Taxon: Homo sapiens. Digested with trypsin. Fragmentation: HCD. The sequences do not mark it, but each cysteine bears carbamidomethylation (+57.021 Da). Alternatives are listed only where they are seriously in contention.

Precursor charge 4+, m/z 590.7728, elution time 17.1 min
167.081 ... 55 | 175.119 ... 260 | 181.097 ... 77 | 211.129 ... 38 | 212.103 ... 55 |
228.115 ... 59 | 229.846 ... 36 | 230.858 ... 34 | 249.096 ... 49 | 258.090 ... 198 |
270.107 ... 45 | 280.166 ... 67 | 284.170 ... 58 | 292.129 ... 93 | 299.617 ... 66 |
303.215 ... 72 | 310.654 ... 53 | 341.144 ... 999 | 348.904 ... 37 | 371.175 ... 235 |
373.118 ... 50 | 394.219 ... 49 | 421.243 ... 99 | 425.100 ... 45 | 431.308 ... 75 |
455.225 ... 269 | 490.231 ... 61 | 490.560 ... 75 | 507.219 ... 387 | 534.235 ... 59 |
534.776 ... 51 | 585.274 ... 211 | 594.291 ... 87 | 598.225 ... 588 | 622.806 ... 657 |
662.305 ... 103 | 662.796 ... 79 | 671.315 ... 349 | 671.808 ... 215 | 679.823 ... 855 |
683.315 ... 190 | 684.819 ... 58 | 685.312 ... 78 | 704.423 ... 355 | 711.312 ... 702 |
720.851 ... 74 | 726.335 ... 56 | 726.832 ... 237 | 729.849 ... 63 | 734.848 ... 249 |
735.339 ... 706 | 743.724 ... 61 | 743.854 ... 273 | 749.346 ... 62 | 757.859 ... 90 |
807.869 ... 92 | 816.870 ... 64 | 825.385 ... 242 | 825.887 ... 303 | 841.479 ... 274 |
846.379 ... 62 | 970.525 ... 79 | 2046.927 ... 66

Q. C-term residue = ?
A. Arginine, i.e. R.

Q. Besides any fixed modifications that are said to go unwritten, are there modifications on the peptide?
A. No, nothing to report.

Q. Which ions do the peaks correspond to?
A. 175.12 [y1], 303.22 [y2], 431.31 [y3], 704.42 [y5], 841.48 [y6], 421.24 [y6++], 970.53 [y7], 594.29 [y9++], 622.81 [y10++], 679.82 [y11++], 743.85 [y12++], 825.39 [y13++], 341.14 [b4], 598.23 [b6], 711.31 [b7], 671.32 [y11-NH3++], 734.85 [y12-H2O++], 735.34 [y12-NH3++], 816.87 [y13-NH3++], 683.32 [a7], 258.09 [internal PC], 292.13 [internal YQ], 371.18 [internal PCL], 373.12 [internal DPC], 534.24 [internal PCLY], 825.89 [y13++ 13C]

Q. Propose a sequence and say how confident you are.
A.
1. PGADPCLYQNGGCEHICKKR	firm

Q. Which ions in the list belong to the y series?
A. y1, y2, y3, y5, y6, y7, y9, y10, y11, y12 and y13.

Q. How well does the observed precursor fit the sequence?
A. The computed m/z is 590.7728; the error is therefore 0.0 ppm.

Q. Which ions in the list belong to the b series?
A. b4, b6 and b7.